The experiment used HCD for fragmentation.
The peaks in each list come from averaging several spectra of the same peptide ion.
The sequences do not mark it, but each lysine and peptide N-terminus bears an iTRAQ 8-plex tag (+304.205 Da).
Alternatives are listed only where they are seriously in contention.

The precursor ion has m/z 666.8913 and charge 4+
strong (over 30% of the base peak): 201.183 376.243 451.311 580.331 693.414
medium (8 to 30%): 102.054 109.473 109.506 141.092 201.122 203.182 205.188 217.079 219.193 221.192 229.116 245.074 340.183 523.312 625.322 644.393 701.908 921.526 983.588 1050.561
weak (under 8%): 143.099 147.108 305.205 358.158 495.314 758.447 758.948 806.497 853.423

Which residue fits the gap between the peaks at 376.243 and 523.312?
The spacing comes out at 147.069. That corresponds to phenylalanine (F), residue mass 147.068.

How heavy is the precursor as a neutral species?
Computed: 2663.536 Da. Method: (m/z − 1.00728) × 4.

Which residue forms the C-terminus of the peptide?
Lysine [K].

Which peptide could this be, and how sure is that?
1) AFGIIDEVIDERPLELVK	99%

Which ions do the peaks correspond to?
451.311 y1 | 644.393 y8(2+) | 701.908 y9(2+) | 758.447 y10(2+) | 376.243 b1 | 523.312 b2 | 580.331 b3 | 693.414 b4 | 806.497 b5 | 921.526 b6 | 1050.561 b7 | 495.314 a2 | 201.122 internal-ID-CO | 217.079 internal-DE-CO | 229.116 internal-ID | 245.074 internal-DE | 340.183 internal-PLE | 358.158 internal-IDE | 102.054 immonium E | 305.205 tag ion | 758.948 y10(2+) isotope